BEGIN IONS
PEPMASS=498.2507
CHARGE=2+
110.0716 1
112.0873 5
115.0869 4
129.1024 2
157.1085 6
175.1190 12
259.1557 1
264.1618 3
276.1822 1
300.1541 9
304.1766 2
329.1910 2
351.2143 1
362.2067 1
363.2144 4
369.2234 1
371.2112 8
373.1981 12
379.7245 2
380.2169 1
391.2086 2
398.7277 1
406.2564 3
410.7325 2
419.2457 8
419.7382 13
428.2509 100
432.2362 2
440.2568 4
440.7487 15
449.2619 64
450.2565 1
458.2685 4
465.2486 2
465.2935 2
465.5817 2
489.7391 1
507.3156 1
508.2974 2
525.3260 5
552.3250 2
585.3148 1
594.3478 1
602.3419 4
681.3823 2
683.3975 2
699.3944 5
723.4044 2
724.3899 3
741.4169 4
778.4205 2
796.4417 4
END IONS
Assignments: 175.12 = y1 | 525.33 = y4 | 304.18 = b2 | 157.11 = y1-H2O | 507.32 = y4-H2O | 508.30 = y4-NH3 | 594.35 = y5-H3PO4 | 741.42 = y6-H3PO4 | 371.21 = y6-H3PO4²⁺ | 373.20 = b3-H3PO4 | 723.40 = b6-H3PO4 | 362.21 = b6-H3PO4²⁺ | 276.18 = a2 | 449.26 = precursor-H3PO4²⁺ | 489.74 = precursor-NH3²⁺ | 351.21 = internal-PPR | 112.09 = imm(R-NH3)
Peptide call: RFS(ph)PPRR [high]
Modified residues: phosphorylation on S3
Formula: C40H67N16O12P
Calculated mass: 994.4862 Da
Cleavages seen: 3 of 6
Organism: Homo sapiens
Residues whose order the peaks leave open: R1-F2, P4-R6

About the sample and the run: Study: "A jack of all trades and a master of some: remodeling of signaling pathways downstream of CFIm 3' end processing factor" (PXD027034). The sample derives from Homo sapiens. The sample: material: cultured cells (cell line). Which instrument? Q Exactive HF.